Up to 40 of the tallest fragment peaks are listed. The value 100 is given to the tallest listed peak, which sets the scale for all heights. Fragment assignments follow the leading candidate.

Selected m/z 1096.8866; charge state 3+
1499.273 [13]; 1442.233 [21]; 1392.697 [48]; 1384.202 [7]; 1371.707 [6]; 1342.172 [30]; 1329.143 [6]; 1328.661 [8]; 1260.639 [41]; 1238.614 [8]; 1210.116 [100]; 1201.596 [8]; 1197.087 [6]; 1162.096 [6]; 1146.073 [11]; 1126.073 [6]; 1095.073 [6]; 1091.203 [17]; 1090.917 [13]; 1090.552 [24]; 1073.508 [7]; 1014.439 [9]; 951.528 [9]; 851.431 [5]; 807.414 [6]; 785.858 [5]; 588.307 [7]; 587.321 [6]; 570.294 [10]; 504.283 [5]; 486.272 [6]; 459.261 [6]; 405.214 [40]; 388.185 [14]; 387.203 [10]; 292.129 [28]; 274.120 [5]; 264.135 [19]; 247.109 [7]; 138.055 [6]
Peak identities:
- 951.528: y8
- 1090.552: y20^2
- 1126.073: y21^2
- 1210.116: y23^2
- 1260.639: y24^2
- 1342.172: y25^2
- 1392.697: y26^2
- 1442.233: y27^2
- 292.129: b2
- 405.214: b3
- 504.283: b4
- 1201.596: y23-17^2
- 274.120: b2-18
- 387.203: b3-18
- 388.185: b3-17
- 486.272: b4-18
- 587.321: b5-18
- 588.307: b5-17
- 851.431: b7-18
- 264.135: a2
Likeliest peptide: QYLVTYTPAAGGETQEVTVRGDTTTTMLRK at M+1
Chance of being right: 90%
Modifications: none
Molecular formula: C141H231N39O49S
Intensity explained: 73%
Backbone bonds with an ion: 9 of 29
Source protein: Collagen alpha-1(XII) chain (Col12a1, Q60847)
Position in protein: 843-872
Protein's organism: Mus musculus
Precursor neutral mass: 3287.638 Da (M+1 peak)

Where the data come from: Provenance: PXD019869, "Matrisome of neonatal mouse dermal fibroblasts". The sample under study is from Mus musculus. Sample details: material: extracellular matrix deposited by neonatal dermal fibroblasts; genotype: wild type; extract: decellularized matrix, urea solubilized, deglycosylated, Lys-C/trypsin digest. Digestion: trypsin. Mass spectrometer used: LTQ Orbitrap Velos.